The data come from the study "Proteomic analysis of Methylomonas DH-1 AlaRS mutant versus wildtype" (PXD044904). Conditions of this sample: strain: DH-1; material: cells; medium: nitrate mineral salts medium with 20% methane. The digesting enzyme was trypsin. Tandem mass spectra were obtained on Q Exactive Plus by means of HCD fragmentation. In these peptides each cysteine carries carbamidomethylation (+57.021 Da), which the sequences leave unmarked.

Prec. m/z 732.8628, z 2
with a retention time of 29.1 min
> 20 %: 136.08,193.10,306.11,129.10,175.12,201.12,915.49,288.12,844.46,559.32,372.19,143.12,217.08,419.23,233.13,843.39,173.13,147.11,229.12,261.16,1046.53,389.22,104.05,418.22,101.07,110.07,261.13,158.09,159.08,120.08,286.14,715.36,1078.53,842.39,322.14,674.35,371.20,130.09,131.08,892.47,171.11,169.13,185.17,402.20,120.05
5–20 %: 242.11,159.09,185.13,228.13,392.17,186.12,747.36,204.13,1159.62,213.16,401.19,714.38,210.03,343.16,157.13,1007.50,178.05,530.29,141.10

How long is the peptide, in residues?
Residues: 14.

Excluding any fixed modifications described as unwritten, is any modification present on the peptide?
Yes, as follows: oxidation on M3.

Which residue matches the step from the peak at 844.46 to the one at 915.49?
Measured gap 71.03 versus residue mass 71.04: a match to alanine (A).

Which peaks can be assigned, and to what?
147.11 y1 +K; 261.16 y2 +N; 389.22 y3 +Q; 559.32 y5 +GI; 674.35 y6 +D; 844.46 y8 +GL; 915.49 y9 +A; 1046.53 y10 +M; 1159.62 y11 +L; 159.08 b2 +SA; 306.11 b3 +M(+15.99); 129.10 y1-H2O; 130.09 y1-NH3; 372.19 y3-NH3; 242.11 b3-CH4SO; 401.19 b4-H2O; 131.08 a2; 286.14 internal-GLD; 343.16 internal-GLDG; 392.17 internal-M(+15.99)LM; 101.07 Imm-Q; 104.05 Imm-M

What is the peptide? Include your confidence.
SAM(+15.99)LMAGLDGIQNK - 0.99